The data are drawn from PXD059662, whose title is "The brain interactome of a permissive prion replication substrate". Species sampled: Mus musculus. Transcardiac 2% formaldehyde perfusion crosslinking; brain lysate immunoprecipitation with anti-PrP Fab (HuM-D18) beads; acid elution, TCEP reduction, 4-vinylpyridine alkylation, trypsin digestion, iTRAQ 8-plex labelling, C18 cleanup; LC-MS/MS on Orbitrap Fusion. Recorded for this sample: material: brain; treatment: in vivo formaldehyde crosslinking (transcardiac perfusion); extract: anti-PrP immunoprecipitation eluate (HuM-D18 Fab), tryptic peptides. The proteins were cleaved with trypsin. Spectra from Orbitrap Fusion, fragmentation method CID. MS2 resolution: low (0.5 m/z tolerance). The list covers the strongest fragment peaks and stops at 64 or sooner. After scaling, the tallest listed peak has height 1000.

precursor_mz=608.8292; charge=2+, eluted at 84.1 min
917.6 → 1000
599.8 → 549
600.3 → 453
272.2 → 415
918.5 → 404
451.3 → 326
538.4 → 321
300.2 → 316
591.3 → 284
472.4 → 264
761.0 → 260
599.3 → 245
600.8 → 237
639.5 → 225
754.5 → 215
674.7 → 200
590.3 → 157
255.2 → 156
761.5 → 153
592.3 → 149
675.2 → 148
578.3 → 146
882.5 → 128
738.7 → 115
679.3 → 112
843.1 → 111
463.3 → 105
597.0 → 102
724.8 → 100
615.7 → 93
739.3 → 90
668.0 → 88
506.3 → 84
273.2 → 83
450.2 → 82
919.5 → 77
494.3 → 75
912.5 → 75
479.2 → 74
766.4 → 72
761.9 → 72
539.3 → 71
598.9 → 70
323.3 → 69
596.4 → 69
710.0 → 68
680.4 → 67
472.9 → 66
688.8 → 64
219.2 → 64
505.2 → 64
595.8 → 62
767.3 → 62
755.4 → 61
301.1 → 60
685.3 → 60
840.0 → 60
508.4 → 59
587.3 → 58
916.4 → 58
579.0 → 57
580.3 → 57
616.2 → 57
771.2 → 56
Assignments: 451.3 -> y1 | 538.4 -> y2 | 639.5 -> y3 | 754.5 -> y4 | 917.6 -> y5 | 300.2 -> b2 | 463.3 -> b3 | 578.3 -> b4 | 679.3 -> b5 | 766.4 -> b6 | 272.2 -> a2 | 599.8 -> parent-H2O^2+ | 539.3 -> y2 isotope | 755.4 -> y4 isotope | 918.5 -> y5 isotope
Likeliest peptide: WIYDTSK[iTRAQ8plex] (prob. 95%)
Modified residues: an iTRAQ 8-plex tag on K7 | Formula: C50[13C]7H85N12[15N]O16 | Backbone bonds with an ion: 5 of 6 | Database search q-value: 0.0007 | Observed mass: 1215.644 Da